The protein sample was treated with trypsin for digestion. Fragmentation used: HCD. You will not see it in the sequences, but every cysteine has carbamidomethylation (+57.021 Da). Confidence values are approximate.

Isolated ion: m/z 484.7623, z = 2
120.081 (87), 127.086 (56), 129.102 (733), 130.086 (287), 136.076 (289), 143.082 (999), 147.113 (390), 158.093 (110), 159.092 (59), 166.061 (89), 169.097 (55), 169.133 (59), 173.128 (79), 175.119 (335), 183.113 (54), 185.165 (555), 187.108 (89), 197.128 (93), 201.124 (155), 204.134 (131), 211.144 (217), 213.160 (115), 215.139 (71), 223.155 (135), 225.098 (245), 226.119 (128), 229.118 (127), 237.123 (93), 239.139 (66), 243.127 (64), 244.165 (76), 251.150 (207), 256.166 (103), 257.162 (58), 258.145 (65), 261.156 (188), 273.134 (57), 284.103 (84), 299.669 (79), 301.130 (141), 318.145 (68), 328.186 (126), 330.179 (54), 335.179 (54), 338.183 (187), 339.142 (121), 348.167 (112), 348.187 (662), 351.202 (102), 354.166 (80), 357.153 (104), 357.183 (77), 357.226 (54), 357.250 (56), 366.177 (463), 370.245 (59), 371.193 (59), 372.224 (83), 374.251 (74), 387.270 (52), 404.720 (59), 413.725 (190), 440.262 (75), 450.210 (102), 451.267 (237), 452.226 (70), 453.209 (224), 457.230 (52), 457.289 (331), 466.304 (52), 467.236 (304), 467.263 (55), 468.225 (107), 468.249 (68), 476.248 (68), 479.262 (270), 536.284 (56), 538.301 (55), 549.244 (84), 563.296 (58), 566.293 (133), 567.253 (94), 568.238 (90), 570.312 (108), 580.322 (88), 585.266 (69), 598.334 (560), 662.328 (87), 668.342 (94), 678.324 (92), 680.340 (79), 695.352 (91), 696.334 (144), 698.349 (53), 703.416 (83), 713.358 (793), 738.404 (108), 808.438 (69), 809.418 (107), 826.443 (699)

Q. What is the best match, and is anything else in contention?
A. (carb)-VLDLHSNK (99%)

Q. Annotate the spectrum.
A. y1 147.113, y2 261.156, y3 348.187, y4 2+ 243.127, y5 598.334, y5 2+ 299.669, y6 713.358, y6 2+ 357.183, y7 826.443, y7 2+ 413.725, b1 143.082, b2 256.166, b3 371.193, y1-H2O 129.102, y1-NH3 130.086, y3-H2O 330.179, y4-H2O 467.236, y4-NH3 468.225, y5-H2O 580.322, y6-H2O 695.352, y6-NH3 696.334, y7-H2O 808.438, y7-NH3 809.418, y7-H2O 2+ 404.720, p-NH3 2+ 476.248, int. LHS 338.183, int. HSN 339.142, int. DLH 366.177, int. LHSN 452.226, int. DLHS 453.209, int. LDLH 479.262

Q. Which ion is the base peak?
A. The ion b1 accounts for m/z 143.082: the first residue (V), charge 1+.

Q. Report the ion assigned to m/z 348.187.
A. m/z 348.187 = y3; the last 3 residues (SNK), charge 1+.

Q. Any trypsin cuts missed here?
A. No, none.

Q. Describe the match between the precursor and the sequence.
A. Theory gives m/z 484.7616; the error is then +1.4 ppm.